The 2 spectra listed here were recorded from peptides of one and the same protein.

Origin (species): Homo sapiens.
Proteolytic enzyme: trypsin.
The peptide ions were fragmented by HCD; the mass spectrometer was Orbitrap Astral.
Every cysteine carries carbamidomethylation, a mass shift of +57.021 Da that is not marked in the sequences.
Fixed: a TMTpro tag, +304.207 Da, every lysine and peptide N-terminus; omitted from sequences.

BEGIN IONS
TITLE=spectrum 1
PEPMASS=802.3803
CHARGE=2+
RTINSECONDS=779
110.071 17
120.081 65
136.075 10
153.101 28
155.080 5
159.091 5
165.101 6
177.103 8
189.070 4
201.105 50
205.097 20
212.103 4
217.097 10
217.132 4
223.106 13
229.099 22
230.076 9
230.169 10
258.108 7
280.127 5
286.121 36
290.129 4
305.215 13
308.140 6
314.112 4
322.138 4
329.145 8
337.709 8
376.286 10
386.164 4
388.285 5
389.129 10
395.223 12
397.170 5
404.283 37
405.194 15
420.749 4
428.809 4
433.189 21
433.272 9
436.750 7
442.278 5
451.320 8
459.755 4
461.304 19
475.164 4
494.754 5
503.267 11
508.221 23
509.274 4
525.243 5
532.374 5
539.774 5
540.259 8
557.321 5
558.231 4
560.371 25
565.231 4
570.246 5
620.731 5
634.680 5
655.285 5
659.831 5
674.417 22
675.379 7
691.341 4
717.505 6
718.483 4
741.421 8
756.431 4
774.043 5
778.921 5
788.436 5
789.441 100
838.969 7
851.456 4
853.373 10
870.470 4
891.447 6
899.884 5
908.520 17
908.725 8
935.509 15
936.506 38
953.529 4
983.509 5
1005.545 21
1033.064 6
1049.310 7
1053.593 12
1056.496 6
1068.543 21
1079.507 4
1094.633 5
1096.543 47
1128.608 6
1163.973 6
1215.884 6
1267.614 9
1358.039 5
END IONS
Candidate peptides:
1. VGVNDFCPMGFG: 0.99
Peaks accounted for: F immonium (120.081), y2-18 (205.097), y2 (223.106), y3 (280.127), PMG internal (286.121), cleaved tag (305.215), VND internal (329.145), a1 (376.286), GVND internal (386.164), CPM internal (389.129), b1 (404.283), PMGF internal (433.189), b2 (461.304), y5 (508.221), a3 (532.374), b3 (560.371), b4 (674.417), b5 (789.441), a6 (908.520), b6 (936.506), a7 (1068.543), b7-17 (1079.507), b7 (1096.543)

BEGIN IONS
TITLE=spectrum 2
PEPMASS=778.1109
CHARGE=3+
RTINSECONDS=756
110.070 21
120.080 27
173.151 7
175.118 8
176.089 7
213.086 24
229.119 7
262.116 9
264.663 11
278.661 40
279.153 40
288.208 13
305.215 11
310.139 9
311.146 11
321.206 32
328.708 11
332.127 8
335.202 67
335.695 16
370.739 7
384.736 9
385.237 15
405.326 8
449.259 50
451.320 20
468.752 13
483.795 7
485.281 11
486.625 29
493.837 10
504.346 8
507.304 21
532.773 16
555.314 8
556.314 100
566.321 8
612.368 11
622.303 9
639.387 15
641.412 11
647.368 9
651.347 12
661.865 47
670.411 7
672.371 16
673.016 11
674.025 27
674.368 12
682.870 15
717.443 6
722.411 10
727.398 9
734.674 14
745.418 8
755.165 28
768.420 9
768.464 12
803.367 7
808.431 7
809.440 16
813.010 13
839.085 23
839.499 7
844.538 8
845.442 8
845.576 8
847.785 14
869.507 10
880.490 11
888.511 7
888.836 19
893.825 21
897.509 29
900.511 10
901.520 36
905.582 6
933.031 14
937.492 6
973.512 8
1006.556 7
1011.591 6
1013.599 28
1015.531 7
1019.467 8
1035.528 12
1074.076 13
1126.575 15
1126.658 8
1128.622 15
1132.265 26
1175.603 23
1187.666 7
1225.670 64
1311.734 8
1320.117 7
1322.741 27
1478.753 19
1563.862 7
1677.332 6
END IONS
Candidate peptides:
1. NHLVEIPPN(+0.98)LPSSLVELR: 0.99
Peaks accounted for: H immonium (110.070), y1 (175.118), b2(2+) (278.661), cleaved tag (305.215), PPN(+0.98) internal (310.139), b3(2+) (335.202), b4(2+) (384.736), b5(2+) (449.259), y9(2+) (507.304), y15(3+) (555.314), b2 (556.314), y5-17 (612.368), a3 (641.412), y12(2+) (661.865), b4 (768.464), a5 (869.507), b5-17 (880.490), b5 (897.509), y8 (900.511), y9 (1013.599), y10 (1128.622), b8-17 (1187.666), y11 (1225.670), y12 (1322.741)

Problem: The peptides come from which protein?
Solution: Biglycan (BGN, P21810).

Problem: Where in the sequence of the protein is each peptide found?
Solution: NHLVEIPPNLPSSLVELR (148-165), VGVNDFCPMGFG (315-326).

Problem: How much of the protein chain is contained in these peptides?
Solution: Of the 368 residues in the protein, the peptides cover 30, or 8%.